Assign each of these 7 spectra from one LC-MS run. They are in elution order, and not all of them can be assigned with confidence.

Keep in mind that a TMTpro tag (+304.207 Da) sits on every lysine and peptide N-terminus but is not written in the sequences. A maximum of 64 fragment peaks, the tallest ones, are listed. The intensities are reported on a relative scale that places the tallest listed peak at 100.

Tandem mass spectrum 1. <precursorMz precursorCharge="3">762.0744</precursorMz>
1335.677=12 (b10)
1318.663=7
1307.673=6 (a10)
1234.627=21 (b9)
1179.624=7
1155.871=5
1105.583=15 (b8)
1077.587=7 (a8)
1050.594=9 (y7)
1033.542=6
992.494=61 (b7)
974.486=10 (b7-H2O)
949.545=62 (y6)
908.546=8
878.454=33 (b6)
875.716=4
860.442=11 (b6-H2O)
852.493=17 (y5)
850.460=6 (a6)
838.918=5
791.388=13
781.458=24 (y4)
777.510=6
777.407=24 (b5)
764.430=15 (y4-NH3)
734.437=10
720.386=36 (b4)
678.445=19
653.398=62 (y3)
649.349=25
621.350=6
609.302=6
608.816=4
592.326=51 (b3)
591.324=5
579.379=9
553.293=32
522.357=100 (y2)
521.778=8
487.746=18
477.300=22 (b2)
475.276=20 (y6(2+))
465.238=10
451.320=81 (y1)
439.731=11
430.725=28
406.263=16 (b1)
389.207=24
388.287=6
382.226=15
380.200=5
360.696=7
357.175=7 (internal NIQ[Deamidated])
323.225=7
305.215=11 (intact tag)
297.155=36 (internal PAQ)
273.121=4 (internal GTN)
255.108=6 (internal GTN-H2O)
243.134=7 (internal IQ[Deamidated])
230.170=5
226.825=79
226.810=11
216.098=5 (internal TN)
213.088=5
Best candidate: TADQGTNIQ[Deamidated]TPAQMAK (99%)

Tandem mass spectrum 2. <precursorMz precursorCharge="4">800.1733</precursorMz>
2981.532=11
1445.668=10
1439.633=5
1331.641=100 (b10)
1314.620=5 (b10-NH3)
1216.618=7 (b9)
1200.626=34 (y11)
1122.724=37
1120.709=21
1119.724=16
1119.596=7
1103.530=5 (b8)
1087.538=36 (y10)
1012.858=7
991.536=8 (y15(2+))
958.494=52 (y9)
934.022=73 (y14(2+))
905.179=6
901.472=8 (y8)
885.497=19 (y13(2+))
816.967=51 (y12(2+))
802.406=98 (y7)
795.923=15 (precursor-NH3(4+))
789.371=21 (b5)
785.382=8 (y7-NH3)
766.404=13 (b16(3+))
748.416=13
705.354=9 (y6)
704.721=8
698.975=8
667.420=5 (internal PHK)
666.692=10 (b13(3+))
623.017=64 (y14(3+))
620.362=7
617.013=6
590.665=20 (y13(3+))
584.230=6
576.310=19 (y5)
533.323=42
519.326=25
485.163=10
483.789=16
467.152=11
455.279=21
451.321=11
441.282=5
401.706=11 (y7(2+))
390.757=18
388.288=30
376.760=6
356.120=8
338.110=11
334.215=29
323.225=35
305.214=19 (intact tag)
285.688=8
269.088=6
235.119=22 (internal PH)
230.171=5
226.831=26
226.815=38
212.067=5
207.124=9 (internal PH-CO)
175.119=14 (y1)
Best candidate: N[Ammonia-loss]NGSEVQSLDPHKIEGVPESNISR (35%) / NN[Ammonia-loss]GSEVQSLDPHKIEGVPESNISR (35%)

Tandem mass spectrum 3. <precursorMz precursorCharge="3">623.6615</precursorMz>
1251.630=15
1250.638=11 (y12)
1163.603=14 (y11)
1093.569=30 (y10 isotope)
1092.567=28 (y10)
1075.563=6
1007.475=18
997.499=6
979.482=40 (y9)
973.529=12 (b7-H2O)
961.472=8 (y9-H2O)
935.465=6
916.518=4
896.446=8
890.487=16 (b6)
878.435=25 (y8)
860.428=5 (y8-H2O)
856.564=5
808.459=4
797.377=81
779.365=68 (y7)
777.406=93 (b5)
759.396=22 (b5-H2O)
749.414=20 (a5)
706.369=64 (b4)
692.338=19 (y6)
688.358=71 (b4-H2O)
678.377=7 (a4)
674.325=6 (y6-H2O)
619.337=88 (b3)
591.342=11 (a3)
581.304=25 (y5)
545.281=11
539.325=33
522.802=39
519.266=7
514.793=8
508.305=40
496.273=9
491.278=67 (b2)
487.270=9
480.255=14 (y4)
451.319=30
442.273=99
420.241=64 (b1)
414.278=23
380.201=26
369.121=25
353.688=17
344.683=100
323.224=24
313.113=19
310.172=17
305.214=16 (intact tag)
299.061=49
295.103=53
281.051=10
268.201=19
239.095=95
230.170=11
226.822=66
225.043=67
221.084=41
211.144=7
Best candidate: DAQSALTVSE[Dehydrated]TTFGR (65%) / DAQSALT[Dehydrated]VSETTFGR (10%) / DAQSALTVSET[Dehydrated]TFGR (10%) / DAQSALTVS[Dehydrated]ETTFGR (5%)

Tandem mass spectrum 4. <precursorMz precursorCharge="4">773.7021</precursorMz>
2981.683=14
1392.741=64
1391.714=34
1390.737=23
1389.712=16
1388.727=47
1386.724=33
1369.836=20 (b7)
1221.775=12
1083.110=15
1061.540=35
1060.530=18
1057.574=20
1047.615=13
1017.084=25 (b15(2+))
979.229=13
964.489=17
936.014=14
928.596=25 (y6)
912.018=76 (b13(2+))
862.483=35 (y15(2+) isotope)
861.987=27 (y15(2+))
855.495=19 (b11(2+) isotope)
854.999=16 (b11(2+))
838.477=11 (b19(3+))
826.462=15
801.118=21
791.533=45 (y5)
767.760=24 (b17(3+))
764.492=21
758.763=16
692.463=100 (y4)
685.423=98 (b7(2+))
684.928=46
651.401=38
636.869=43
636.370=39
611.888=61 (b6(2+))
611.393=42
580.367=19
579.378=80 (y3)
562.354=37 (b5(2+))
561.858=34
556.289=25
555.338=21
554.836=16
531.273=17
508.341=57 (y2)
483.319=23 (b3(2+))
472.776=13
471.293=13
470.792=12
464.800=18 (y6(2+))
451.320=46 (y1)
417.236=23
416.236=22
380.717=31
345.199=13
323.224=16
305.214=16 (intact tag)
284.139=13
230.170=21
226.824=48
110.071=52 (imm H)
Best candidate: KLN[Deamidated]SAVFPGGQGGPLMHVIAGK (85%) / KLNSAVFPGGQ[Deamidated]GGPLMHVIAGK (10%)

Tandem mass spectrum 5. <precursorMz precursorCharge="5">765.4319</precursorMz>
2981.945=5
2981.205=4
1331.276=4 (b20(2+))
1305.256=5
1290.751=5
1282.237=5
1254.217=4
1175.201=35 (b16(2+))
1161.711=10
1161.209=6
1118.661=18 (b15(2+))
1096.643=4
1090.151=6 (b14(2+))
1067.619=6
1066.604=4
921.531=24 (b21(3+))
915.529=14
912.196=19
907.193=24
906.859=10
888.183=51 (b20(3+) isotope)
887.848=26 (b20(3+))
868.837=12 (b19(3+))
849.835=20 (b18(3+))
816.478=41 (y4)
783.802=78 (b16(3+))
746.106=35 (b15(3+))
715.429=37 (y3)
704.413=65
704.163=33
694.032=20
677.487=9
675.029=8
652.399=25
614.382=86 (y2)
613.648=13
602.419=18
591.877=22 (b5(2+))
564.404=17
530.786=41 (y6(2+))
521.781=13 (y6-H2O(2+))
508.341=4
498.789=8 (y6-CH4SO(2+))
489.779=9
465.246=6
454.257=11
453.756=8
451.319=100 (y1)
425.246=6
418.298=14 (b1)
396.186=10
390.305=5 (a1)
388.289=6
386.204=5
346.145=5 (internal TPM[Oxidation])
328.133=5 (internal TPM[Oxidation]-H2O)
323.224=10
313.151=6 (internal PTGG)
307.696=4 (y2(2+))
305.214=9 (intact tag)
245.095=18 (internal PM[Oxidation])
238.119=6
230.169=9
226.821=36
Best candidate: INAFKPTADRPFVLGLPTGGTPM[Oxidation]TTYK at M+1 (75%) / INAFKPTADRPFVLGLPTGGTP[Oxidation]MTTYK at M+1 (20%)

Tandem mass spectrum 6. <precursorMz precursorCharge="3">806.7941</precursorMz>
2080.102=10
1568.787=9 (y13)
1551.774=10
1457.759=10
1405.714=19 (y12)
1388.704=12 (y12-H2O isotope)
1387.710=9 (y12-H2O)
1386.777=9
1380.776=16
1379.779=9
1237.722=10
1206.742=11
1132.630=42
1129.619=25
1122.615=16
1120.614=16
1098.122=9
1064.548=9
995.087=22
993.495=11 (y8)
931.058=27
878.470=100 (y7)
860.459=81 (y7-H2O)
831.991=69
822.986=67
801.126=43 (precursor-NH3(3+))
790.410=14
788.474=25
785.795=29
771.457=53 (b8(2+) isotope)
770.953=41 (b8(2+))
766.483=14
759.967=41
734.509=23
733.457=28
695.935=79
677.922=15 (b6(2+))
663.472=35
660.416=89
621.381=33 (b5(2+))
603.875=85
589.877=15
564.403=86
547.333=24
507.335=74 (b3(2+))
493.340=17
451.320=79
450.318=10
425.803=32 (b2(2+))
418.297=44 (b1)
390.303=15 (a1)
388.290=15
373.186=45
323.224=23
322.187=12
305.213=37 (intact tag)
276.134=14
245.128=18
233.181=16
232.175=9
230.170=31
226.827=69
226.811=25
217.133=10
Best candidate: IKYPMLADP[Oxidation]TFQLTR (65%)

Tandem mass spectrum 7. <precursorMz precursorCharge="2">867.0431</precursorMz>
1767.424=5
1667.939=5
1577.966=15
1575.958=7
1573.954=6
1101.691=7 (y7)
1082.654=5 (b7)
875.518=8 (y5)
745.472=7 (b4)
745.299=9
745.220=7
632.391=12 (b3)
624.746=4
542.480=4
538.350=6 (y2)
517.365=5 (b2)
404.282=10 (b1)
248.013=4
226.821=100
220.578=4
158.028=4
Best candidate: VLDLIAH[Oxidation]ISK (75%)

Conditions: Protein digestion was performed with trypsin. The instrument was Orbitrap Fusion Lumos.